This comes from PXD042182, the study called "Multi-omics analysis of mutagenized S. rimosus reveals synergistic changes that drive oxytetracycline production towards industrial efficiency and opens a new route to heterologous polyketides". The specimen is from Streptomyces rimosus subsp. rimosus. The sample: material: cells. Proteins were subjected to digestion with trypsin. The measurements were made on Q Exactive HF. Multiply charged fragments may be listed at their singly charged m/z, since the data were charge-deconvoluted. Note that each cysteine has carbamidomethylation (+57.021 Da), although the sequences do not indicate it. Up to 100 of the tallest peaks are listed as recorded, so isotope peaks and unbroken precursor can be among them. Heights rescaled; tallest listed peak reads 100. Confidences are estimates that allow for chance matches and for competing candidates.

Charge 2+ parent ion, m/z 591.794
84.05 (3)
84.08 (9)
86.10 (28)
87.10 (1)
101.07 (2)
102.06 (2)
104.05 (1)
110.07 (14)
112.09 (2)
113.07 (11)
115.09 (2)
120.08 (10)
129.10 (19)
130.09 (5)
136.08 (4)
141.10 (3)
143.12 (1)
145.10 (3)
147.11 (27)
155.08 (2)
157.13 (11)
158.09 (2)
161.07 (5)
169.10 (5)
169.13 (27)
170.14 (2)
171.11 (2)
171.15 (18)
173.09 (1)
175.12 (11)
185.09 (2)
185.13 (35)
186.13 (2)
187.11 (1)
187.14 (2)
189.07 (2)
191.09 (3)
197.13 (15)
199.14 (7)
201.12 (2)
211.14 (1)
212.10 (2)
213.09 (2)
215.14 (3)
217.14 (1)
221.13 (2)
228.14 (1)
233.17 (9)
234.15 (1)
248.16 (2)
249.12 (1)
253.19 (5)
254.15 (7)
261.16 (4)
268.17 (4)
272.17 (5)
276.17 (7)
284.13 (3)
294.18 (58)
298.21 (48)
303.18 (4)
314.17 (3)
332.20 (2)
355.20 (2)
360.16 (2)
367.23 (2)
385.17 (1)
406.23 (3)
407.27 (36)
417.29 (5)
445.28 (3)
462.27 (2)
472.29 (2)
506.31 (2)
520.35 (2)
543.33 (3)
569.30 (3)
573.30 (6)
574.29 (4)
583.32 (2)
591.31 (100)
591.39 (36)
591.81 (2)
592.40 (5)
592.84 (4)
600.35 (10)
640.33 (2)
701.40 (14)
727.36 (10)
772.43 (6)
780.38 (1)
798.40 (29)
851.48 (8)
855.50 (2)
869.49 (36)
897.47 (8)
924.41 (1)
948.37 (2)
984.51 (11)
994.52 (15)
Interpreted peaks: 147.11 y1, 248.16 y2, 406.23 y4, 569.30 y5, 640.33 y6, 727.36 y7, 798.40 y8, 897.47 y9, 994.52 y10, 189.07 b2, 129.10 y1-18, 130.09 y1-17, 780.38 y8-18, 161.07 a2, 84.08 imm(K-17), 104.05 imm(M), 136.08 imm(Y)
Peptide candidates:
1. GMPVASAYSATK - 99%
Modified residues: none
Elemental formula: C51H83N13O17S
Monoisotopic mass: 1181.5751 Da
Share of listed intensity explained: 17%
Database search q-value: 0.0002
Source protein: Levodione reductase (lvr2, A0ABY3Z8T0)
Location: 145-156
Observed mass: 1181.573 Da
Residues whose order the peaks leave open: G1-M2, S9-A10